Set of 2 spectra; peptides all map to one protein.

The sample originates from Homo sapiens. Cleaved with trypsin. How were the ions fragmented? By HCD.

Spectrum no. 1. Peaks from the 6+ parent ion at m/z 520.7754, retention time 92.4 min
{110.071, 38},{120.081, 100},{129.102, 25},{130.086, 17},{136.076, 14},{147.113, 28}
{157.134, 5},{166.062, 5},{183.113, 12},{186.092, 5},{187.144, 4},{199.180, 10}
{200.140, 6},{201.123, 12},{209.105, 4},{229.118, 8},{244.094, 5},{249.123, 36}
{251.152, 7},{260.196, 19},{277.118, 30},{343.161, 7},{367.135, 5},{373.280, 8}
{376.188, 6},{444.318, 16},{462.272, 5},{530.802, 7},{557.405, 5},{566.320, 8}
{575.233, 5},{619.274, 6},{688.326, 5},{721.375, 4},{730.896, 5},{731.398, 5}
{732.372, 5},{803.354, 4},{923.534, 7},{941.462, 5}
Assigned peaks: 110.071 immonium H, 120.081 immonium F, 129.102 y1-H2O, 130.086 y1-NH3, 136.076 immonium Y, 147.113 y1, 187.144 y3++, 201.123 int(EV-CO), 209.105 int(AH), 229.118 int(EV), 244.094 int(EN), 249.123 a2, 251.152 int(LH), 260.196 y2, 277.118 b2, 343.161 int(VEN), 367.135 int(HND), 373.280 y3, 376.188 b3, 444.318 y4, 462.272 y8++, 530.802 y9++, 557.405 y5, 566.320 y10++, 619.274 b5, 721.375 y19+++, 730.896 y13++, 731.398 y13++ iso1, 923.534 y8
Suggested sequence: FEVENLILHKDYSADTLAHHNDIALLK (confidence 99%)

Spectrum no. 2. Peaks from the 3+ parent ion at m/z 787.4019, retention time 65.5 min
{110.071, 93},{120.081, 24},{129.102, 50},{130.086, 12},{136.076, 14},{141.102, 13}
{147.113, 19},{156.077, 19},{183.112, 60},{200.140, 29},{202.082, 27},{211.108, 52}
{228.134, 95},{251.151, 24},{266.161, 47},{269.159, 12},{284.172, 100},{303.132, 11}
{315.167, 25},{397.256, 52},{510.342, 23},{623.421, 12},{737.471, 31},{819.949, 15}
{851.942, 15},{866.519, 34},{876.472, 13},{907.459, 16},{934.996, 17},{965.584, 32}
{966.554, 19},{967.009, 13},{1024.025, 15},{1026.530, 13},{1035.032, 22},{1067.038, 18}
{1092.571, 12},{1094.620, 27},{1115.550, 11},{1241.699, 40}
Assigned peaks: 110.071 immonium H, 120.081 immonium F, 129.102 y1-H2O, 130.086 y1-NH3, 147.113 y1, 200.140 a2, 202.082 int(NS), 211.108 b2-NH3, 228.134 b2, 251.151 int(LH), 266.161 y2-H2O, 284.172 y2, 303.132 int(SNT), 315.167 b3, 397.256 y3, 510.342 y4, 623.421 y5, 737.471 y6, 819.949 y14-CH4SO++, 851.942 y14++, 866.519 y7, 907.459 y15-NH3++, 965.584 y8, 1035.032 y18-CH4SO++, 1067.038 y18++, 1094.620 y9, 1115.550 y19-NH3++, 1241.699 y10
Suggested sequence: LNSNTQGEM[Oxidation]KFEVENLILHK (confidence 99%)

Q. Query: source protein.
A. Urokinase-type plasminogen activator (PLAU, P00749).

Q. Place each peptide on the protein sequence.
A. LNSNTQGEMKFEVENLILHK (244-263), FEVENLILHKDYSADTLAHHNDIALLK (254-280).

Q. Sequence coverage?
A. 37 of 431 residues (9%).